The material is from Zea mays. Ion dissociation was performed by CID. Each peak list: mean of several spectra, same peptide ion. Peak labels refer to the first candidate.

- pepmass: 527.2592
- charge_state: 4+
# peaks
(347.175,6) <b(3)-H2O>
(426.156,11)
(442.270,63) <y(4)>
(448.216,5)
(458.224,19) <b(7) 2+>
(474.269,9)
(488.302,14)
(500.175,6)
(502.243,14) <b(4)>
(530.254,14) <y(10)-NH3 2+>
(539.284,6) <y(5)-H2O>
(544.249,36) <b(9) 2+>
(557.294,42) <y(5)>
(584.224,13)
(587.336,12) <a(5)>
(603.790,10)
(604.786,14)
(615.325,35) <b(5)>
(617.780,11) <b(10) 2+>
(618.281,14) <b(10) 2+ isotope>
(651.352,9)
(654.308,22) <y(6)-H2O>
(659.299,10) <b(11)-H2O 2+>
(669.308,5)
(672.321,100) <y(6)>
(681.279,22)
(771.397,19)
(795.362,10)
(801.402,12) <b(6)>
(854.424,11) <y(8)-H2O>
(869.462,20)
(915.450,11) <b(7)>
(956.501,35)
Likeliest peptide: HNIHLWNN[Deamidated]GFTVDDGPLR
Confidence: very strong
Modifications: deamidation on N8 | Chemical formula: C94H136N28O28 | Calculated monoisotopic mass: 2105.0079 Da | Backbone bonds with an ion: 9 of 17